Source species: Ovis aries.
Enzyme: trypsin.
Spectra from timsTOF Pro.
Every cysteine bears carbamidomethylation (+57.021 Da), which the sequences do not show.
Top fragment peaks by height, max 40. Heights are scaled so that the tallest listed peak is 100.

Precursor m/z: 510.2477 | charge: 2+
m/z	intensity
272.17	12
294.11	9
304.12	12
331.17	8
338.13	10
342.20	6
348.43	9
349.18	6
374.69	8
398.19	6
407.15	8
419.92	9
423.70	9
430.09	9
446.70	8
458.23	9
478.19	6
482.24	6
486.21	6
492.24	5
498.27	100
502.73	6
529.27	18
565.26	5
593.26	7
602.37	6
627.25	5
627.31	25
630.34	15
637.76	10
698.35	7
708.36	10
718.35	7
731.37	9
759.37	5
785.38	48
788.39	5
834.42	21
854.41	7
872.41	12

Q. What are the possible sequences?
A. FSSAEPEPR
Est. probability: 90%

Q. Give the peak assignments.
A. y2 at 272.17; b3-H2O at 304.12; y4 at 498.27; y5 at 627.31; y6 at 698.35; y7 at 785.38; y8-H2O at 854.41; y8 at 872.41

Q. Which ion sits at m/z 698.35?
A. The peak at m/z 698.35 is y6: the last 6 residues (AEPEPR), charge 1+.

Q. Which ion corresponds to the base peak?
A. The ion y4 accounts for m/z 498.27: the last 4 residues (PEPR), charge 1+.

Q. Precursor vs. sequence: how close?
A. Expected m/z 510.2433; deviation +8.7 ppm.

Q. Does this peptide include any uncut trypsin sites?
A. No site was missed.